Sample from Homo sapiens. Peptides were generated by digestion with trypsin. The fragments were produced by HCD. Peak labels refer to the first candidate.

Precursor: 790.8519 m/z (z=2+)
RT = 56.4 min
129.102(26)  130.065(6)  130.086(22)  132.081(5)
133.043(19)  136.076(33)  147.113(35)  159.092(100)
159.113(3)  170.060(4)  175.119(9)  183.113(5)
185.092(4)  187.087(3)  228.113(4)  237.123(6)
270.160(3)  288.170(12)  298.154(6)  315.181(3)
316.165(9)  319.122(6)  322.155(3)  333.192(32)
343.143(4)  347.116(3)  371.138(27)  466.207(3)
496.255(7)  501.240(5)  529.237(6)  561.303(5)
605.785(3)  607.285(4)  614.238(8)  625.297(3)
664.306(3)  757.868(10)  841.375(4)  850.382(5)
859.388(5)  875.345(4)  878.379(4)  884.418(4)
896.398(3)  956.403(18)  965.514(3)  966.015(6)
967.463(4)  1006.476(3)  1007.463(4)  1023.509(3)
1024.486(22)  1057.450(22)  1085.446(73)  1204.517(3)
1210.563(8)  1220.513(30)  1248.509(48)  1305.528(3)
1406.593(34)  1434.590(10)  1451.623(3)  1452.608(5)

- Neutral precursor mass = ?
  1579.689 Da; that is (m/z − 1.00728) times 2.

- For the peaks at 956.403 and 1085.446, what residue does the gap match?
  A residue mass of 129.043, that of glutamate (E), matches the observed gap of 129.043.

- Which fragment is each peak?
  147.113 y1+
333.192 y2+
496.255 y3+
625.297 y4+
967.463 y7+
1024.486 y8+
1210.563 y9+
605.785 y9++
371.138 b3+
614.238 b5+
841.375 b7+
956.403 b8+
1085.446 b9+
1248.509 b10+
1434.590 b11+
129.102 y1-H2O+
130.086 y1-NH3+
315.181 y2-H2O+
316.165 y2-NH3+
607.285 y4-H2O+
1006.476 y8-H2O+
1007.463 y8-NH3+
183.113 a2+
343.143 a3+
1057.450 a9+
1220.513 a10+
1406.593 a11+
319.122 int(C[Carbamidomethyl]W-CO)
347.116 int(C[Carbamidomethyl]W)
133.043 imm. C(cam)
136.076 imm. Y
159.092 imm. W

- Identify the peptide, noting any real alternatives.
  [Gln->pyro-Glu]-QVC[Carbamidomethyl]WGARDEYWK
Confidence in the match: firm

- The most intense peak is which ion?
  The ion imm. W accounts for m/z 159.092: the immonium ion of tryptophan.

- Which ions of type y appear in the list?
  y1, y2, y3, y4, y7, y8 and y9.

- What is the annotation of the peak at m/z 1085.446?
  That's b9+ at m/z 1085.446, in other words the first 9 residues (QVCWGARDE), charge 1+.

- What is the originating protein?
  Cytochrome c oxidase assembly factor 6 homolog (COA6, Q5JTJ3), residues 56 to 67.